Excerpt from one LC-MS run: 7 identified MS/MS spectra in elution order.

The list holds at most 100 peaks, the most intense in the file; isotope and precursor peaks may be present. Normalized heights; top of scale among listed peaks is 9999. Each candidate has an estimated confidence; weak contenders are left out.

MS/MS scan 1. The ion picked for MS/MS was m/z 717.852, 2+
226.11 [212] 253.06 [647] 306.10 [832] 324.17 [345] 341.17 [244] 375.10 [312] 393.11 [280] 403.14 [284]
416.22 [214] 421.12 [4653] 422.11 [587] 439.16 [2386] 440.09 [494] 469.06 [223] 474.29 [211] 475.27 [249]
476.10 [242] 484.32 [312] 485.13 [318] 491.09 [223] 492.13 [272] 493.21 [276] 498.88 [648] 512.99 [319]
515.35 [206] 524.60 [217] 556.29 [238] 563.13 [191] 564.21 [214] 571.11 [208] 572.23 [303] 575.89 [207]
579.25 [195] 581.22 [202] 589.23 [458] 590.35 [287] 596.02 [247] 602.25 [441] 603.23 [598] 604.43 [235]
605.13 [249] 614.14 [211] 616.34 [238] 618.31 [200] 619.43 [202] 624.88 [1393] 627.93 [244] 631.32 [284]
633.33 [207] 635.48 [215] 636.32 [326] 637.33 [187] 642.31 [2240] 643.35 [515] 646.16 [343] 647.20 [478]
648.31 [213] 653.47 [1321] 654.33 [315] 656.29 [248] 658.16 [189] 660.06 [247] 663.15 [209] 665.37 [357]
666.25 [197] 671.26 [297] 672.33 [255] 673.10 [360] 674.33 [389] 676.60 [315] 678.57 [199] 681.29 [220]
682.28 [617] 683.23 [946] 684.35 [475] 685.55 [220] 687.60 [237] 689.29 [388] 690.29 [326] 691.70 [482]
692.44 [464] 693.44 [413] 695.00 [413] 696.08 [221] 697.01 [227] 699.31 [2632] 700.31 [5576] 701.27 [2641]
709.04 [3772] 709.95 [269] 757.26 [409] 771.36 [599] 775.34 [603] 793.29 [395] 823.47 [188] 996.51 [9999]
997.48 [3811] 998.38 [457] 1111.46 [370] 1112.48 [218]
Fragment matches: y3 +QLR at 416.22, y5 +PE at 642.31, y6 +E at 771.36, y8 +PK at 996.51, y9 +D at 1111.46, y10++ +H at 624.88, y11++ +G at 653.47, b3 +EGH at 324.17, b4 +D at 439.16, b7 +PKE at 793.29, b3-H2O at 306.10, b4-H2O at 421.12, b6-H2O at 646.16, b6-NH3 at 647.20, b7-H2O at 775.34, parent-H2O++ at 709.04, b4-H2O M+1 at 422.11, b4 M+1 at 440.09, y5 M+1 at 643.35, b6-NH3 M+1 at 648.31, y8 M+1 at 997.48, y9 M+1 at 1112.48
Likeliest peptide: EGHDPKEPEQLR (confident)
Chemical formula: C60H95N19O22

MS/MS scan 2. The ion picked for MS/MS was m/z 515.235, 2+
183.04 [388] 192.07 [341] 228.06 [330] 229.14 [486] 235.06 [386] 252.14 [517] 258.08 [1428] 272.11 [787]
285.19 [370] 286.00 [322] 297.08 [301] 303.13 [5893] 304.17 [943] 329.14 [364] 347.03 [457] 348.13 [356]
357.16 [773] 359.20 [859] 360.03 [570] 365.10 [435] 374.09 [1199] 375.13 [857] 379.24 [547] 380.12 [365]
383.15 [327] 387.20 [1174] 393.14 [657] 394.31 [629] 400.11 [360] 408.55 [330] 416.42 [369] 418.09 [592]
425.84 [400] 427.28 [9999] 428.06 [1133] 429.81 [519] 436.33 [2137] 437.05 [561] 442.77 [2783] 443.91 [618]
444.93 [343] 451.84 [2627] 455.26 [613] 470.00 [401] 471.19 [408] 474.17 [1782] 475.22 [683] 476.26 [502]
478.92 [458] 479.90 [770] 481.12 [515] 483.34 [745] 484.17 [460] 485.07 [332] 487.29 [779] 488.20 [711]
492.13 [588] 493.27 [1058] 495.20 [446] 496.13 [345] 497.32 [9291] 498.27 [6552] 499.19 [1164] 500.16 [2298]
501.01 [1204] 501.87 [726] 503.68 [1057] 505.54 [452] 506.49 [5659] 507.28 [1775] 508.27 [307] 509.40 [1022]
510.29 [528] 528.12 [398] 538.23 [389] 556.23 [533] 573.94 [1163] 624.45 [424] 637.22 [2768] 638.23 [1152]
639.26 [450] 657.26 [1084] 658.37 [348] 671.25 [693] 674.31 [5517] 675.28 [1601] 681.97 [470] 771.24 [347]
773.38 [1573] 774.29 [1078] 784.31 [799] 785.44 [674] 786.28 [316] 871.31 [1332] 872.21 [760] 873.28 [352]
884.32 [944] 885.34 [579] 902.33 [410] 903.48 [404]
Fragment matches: y2 +PR at 272.11, y3 +S at 359.20, y4 +D at 474.17, y5 +Y at 637.22, y6 +F at 784.31, y7 +S at 871.31, y7++ at 436.33, b4 at 393.14, b5 +Y at 556.23, b6 +D at 671.25, y7-H2O++ at 427.28, b3-H2O at 228.06, b5-H2O at 538.23, parent-H2O++ at 506.49, y4 M+1 at 475.22, y5 M+1 at 638.23, y7 M+1 at 872.21
Likeliest peptide: ASSFYDSPR (confident)
Chemical formula: C45H64N12O16

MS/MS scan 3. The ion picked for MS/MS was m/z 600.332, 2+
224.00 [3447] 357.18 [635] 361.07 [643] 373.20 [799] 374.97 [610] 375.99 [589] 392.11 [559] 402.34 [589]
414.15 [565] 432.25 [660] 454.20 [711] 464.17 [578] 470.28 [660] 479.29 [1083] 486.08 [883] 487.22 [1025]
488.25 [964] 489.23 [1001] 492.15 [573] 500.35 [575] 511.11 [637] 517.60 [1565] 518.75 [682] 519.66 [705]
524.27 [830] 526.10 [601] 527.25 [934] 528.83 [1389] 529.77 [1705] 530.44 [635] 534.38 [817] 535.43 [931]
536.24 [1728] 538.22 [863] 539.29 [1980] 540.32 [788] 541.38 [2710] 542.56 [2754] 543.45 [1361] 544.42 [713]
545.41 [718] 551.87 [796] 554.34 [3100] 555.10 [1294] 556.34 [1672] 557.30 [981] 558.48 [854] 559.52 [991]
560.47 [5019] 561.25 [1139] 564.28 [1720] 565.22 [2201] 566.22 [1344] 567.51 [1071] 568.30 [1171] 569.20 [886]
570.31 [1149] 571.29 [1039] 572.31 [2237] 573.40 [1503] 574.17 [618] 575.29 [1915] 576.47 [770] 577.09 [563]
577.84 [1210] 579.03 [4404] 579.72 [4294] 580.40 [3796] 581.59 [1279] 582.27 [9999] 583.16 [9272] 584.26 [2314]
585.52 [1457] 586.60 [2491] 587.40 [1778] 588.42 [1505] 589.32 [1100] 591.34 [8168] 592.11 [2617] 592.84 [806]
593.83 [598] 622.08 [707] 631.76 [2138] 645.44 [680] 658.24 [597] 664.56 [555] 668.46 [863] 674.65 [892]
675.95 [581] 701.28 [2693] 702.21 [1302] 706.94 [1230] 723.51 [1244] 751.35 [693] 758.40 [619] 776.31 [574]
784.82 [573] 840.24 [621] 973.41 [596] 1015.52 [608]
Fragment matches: b3 +QPM at 357.18, parent-H2O++ at 591.34
Likeliest peptide: QPMILEKGQR (probable)
Chemical formula: C51H90N16O15S

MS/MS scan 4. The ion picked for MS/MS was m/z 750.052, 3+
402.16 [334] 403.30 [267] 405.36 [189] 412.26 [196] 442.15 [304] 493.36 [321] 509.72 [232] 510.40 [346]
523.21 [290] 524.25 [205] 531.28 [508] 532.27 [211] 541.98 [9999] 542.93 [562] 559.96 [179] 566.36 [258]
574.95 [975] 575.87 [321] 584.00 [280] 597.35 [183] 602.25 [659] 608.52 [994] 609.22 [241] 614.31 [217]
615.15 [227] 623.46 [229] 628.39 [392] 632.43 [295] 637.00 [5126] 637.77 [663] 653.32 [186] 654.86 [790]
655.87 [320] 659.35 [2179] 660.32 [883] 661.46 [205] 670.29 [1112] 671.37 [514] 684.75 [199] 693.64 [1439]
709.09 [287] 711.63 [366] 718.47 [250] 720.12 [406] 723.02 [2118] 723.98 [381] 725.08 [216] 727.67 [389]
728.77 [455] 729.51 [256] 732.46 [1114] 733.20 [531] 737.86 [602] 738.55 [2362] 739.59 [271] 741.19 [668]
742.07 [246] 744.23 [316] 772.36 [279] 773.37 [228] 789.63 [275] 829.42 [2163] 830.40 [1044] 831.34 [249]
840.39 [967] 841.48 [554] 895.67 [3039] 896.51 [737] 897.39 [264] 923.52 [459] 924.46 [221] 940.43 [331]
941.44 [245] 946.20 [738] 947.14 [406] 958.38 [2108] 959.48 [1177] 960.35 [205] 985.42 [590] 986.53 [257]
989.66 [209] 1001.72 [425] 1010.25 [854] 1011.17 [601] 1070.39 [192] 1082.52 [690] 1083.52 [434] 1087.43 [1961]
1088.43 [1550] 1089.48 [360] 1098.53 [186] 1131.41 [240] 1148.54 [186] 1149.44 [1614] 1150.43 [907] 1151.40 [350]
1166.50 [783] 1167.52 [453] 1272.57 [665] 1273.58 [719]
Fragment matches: y8 at 985.42, y9 +P at 1082.52, y9++ at 541.98, y15++ at 895.67, y17++ +QT at 1010.25, b8 at 940.43, b10 +PE at 1166.50, b10-H2O++ at 574.95, b8 M+1 at 941.44, y8 M+1 at 986.53, y9 M+1 at 1083.52, b10 M+1 at 1167.52
Likeliest peptide: QTQTPDRLPEPPEVQM(ox)LPR (confident)
Chemical formula: C96H158N28O32S

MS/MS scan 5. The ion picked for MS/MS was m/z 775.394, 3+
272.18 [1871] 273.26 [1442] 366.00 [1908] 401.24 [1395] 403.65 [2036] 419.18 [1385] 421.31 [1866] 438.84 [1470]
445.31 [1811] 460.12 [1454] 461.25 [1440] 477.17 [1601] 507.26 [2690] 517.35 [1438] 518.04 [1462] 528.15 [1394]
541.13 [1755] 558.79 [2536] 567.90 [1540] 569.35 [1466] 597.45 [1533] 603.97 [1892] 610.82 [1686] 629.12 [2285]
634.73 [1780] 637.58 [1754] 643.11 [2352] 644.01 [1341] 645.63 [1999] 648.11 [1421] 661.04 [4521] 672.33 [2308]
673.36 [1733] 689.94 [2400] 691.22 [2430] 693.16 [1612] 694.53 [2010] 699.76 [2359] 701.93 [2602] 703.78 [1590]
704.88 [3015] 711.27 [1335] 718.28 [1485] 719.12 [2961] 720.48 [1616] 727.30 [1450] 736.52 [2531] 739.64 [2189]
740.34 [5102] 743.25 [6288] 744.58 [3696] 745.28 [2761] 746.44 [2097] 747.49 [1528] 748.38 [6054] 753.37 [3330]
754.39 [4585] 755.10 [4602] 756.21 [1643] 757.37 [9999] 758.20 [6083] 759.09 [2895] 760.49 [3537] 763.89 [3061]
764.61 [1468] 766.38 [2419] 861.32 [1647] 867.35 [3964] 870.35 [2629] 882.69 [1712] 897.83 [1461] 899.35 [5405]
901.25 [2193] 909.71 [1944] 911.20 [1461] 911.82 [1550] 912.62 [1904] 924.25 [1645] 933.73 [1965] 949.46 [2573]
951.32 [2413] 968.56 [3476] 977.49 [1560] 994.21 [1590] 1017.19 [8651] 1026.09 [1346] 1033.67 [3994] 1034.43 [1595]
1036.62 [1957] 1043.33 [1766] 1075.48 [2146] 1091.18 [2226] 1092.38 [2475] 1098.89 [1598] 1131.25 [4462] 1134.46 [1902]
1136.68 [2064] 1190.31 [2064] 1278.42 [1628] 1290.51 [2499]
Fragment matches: y6 at 691.22, y7 +G at 748.38, y12++ at 597.45, y13 +P at 1290.51, y15++ +TS at 740.34, y18++ +ITA at 882.69, y20+++ +ES at 661.04, b15++ at 760.49, b22++ at 1075.48, b7-H2O at 757.37, b13++ or y13++ at 645.63, b7-H2O M+1 at 758.20
Likeliest peptide: SRTESITATSPASMVGGKPGSFR (probable)
Chemical formula: C97H162N30O34S

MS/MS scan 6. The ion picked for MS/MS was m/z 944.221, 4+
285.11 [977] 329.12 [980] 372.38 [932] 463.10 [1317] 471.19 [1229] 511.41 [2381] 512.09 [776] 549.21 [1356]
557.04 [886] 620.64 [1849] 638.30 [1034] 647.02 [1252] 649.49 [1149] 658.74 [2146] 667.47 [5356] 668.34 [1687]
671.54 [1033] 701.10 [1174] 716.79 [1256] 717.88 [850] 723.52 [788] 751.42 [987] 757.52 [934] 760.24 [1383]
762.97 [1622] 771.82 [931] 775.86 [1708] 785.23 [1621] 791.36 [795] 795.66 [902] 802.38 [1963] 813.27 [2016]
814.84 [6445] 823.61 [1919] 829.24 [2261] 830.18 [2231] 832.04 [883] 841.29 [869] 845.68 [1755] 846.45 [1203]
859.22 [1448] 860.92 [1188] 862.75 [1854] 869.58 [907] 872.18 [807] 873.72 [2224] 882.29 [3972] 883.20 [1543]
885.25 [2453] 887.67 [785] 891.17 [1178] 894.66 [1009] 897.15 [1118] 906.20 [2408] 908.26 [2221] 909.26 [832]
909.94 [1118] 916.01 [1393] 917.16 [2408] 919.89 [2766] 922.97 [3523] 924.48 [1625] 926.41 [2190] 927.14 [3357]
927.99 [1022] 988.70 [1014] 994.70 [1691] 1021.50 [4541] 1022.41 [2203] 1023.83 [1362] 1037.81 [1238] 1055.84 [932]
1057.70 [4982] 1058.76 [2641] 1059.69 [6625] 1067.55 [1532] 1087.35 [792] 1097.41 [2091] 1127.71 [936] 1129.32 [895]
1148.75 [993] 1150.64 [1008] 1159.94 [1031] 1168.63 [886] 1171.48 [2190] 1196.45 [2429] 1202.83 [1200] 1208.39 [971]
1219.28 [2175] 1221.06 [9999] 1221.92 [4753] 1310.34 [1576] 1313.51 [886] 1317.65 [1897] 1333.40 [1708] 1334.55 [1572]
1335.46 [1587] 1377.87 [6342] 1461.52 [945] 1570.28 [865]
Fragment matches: y7 at 924.48, y8 +P at 1021.50, y8++ at 511.41, y11++ +PSQ at 667.47, y19++ at 1129.32, b12++ at 647.02, b15++ +PQQ at 823.61, b18++ +DQV at 994.70, b21++ +EPQ at 1171.48, b22++ +V at 1221.06, b24++ +PS at 1313.51, y8 M+1 at 1022.41
Likeliest peptide: QAQTQTSPEHLAPQQDQVEPQVPSQPPWQLQPR (probable)
Chemical formula: C164H253N49O54

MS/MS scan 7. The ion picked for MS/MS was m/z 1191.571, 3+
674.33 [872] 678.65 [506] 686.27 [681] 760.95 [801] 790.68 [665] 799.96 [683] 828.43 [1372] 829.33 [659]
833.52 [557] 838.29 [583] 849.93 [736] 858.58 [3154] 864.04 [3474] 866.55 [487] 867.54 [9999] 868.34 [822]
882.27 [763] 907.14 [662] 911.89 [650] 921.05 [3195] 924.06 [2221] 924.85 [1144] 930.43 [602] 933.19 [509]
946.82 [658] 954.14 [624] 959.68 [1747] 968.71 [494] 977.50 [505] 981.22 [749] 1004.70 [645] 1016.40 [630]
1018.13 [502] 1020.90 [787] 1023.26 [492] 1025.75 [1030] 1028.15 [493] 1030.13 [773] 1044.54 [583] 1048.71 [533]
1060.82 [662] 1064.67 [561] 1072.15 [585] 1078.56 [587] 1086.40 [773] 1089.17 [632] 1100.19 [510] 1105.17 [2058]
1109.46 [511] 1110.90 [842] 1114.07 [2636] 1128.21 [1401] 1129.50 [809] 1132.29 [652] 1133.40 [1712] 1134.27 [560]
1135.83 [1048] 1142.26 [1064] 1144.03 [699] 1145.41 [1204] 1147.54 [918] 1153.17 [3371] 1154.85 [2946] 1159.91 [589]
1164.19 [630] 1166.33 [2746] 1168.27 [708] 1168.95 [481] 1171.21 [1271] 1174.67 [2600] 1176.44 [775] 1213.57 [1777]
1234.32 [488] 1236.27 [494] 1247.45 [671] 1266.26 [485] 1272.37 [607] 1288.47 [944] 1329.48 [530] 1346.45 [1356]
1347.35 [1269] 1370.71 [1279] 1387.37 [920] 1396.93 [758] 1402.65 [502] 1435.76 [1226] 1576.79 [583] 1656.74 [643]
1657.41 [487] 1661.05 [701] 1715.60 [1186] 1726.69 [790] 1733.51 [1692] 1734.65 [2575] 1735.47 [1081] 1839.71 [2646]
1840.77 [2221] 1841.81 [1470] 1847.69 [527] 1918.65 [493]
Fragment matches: y16 at 1733.51, y16++ at 867.54, y17++ +I at 924.06, y21++ at 1114.07, b12 at 1132.29, b14 +TL at 1346.45, b17++ +PVI at 828.43, b18 +A at 1726.69, b18++ at 864.04, b19 +I at 1839.71, b27++ at 1370.71, y7-H2O at 686.27, y16-H2O at 1715.60, b14-NH3 at 1329.48, y18++ or b20-H2O++ at 959.68, b14 M+1 at 1347.35, b19 M+1 at 1840.77
Likeliest peptide: NEAAM(ox)PTADAGSTLPVIAIPGIM(ox)EDELEQTGAEAK (probable)
Chemical formula: C150H246N38O58S2

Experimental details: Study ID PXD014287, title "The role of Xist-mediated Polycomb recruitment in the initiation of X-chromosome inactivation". Sample: Mus musculus. The sample: strain: male embryonic stem cells, Xist-TetOP; material: differentiating embryonic stem cells; treatment: doxycycline (Xist induction); dose: 1.5 µg/ml; time: day 3 of differentiation; medium: LIF withdrawal differentiation medium (DMEM, 10% FBS); extract: Xist ChIRP pull-down, SDS-PAGE separated. The protein sample was treated with trypsin for digestion. The mass spectrometer was LTQ Orbitrap Velos. Fragments were measured at unit resolution, so match them within 0.5 m/z.